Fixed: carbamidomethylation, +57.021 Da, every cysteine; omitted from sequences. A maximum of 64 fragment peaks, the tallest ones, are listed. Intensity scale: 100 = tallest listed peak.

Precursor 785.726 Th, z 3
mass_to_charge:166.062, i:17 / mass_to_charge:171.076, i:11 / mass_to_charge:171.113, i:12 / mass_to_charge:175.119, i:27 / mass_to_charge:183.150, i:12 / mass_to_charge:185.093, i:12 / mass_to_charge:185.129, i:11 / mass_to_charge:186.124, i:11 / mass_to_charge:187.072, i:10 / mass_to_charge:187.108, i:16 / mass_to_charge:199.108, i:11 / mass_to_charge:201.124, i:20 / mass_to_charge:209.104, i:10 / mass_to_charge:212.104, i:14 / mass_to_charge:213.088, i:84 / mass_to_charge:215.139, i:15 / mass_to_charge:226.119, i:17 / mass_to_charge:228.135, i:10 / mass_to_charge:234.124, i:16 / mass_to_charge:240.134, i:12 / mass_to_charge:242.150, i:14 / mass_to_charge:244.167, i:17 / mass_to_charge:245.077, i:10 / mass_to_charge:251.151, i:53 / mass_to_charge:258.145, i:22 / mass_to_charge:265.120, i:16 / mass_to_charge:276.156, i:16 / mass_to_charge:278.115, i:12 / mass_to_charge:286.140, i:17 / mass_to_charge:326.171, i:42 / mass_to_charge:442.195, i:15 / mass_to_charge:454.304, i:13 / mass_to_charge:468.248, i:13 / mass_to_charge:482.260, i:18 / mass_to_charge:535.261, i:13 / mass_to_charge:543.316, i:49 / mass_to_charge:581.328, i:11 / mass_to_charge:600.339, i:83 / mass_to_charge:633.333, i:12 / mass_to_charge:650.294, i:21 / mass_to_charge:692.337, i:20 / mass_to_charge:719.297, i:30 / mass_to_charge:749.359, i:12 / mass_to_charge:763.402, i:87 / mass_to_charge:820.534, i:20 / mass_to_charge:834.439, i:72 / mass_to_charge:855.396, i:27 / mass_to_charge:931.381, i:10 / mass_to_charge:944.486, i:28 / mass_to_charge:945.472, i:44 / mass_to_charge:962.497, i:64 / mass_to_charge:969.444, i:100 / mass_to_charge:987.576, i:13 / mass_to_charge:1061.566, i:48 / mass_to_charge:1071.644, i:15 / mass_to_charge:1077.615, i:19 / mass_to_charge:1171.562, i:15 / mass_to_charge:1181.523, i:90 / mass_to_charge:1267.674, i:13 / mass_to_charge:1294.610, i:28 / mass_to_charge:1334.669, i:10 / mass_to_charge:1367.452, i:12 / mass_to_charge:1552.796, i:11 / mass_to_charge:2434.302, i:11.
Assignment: IHPATGDYNPDLVQAYGPGLEK [0.99]
Mods: none; Monoisotopic mass: 2354.1543 Da; Bond coverage: 12 of 21; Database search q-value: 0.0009; Protein match: Filamin-B (Flnb, Q80X90); Residues: 636-657; Neutral mass: 2354.156 Da; Cleavage: one end was not made by the enzyme
Peak annotations:
171.113 GL internal
185.093 PD-CO internal
212.104 NP internal
213.088 PD internal
228.135 VQ internal
251.151 b2
258.145 y2-H2O
276.156 y2
278.115 YN internal
326.171 PDL internal
442.195 PATGD internal
543.316 y5
600.339 y6
692.337 b7
763.402 y7
834.439 y8
855.396 b8
944.486 y9-H2O
945.472 y9-NH3
962.497 y9
969.444 b9
1061.566 y10
1181.523 b11
1294.610 b12

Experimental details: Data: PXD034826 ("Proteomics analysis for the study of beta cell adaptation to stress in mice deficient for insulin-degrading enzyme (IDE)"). The sample under study is from Mus musculus. The study asks how deficiency of insulin-degrading enzyme (IDE) affects protein homeostasis and the unfolded protein response in pancreatic beta cells. Islets from three IDE knockout and three wild-type non-obese diabetic (NOD) mice were compared by label-free proteomics, each sample injected three times. Peptides were produced with trypsin as the protease. Spectra from timsTOF. Where isotope peaks gave a fragment's charge, it was converted to its singly charged m/z.